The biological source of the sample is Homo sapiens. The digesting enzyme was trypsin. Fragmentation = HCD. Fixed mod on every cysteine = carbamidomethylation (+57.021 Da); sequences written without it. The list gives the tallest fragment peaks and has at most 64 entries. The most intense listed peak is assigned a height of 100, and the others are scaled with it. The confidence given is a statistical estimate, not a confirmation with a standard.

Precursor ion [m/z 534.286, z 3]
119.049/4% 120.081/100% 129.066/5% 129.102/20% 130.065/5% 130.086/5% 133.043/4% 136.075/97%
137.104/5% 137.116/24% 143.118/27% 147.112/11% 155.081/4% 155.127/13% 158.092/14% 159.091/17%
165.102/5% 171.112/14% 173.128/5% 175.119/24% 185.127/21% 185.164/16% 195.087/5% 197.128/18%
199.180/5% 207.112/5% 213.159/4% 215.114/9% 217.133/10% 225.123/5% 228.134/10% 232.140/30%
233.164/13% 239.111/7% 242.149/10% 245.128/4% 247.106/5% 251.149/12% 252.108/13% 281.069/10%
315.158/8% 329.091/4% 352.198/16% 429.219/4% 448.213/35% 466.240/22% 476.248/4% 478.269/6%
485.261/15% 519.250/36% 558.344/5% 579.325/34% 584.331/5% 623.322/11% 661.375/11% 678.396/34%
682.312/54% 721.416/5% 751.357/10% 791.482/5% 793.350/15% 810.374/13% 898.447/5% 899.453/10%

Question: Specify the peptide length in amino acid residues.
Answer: Residue count: 14.

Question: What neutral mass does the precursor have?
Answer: By the relation M = (m/z − 1.00728) × 3, M is 1599.836 Da.

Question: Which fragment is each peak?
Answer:
136.075 imm Y
158.092 y1-NH3
175.119 y1
185.164 internal-LV-CO
197.128 b2-H2O
213.159 internal-LV
215.114 y2-NH3
228.134 internal-NL
232.140 y2
242.149 internal-IQ
251.149 internal-LH
252.108 internal-HN
352.198 b3
448.213 y4
466.240 b4
476.248 internal-IQYA
519.250 y5
579.325 b5
678.396 b6
682.312 y6
791.482 b7
793.350 y7-NH3
810.374 y7

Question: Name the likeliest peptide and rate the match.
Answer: TLHNLVIQYASQ(+0.98)GR
Estimated confidence: confident